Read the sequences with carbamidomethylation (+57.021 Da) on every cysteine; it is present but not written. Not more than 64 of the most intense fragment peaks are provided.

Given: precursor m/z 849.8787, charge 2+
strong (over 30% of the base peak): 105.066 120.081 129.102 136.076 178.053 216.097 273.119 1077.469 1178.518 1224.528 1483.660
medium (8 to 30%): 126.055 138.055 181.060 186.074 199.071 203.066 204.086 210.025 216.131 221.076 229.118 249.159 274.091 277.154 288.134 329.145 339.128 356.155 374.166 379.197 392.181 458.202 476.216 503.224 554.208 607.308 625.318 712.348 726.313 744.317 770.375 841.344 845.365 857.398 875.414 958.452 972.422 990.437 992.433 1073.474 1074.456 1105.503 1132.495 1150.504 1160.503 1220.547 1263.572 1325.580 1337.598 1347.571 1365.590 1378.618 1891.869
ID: SQGTFTSDYSKYLDS
P(correct): 99%
Calculated monoisotopic mass: 1697.7421 Da
Mass error: +0.5 ppm
Peak annotations: imm. F (120.081); imm. Y (136.076); b2-17 (199.071); y2-18 (203.066); b2 (216.097); y2 (221.076); LD internal (229.118); YL-28 internal (249.159); b3 (273.119); YL internal (277.154); b4-18 (356.155); b4 (374.166); YSK internal (379.197); YLD internal (392.181); b5-18 (503.224); y5-18 (607.308); y5 (625.318); y6 (712.348); y7-18 (857.398); y7 (875.414); y8-18 (972.422); y8 (990.437); y9 (1077.469); y10-18 (1160.503); y10 (1178.518); y11 (1325.580); a12 (1337.598); b12-18 (1347.571); b12 (1365.590); y13 (1483.660)

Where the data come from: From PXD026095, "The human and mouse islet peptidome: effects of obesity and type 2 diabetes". Species listed for the study: Homo sapiens and Mus musculus. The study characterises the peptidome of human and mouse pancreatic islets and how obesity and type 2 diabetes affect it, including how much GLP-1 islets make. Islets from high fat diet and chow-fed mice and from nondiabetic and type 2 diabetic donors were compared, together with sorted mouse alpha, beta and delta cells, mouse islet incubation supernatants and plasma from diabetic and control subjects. The peptides were measured without protease digestion. Which instrument? Q Exactive.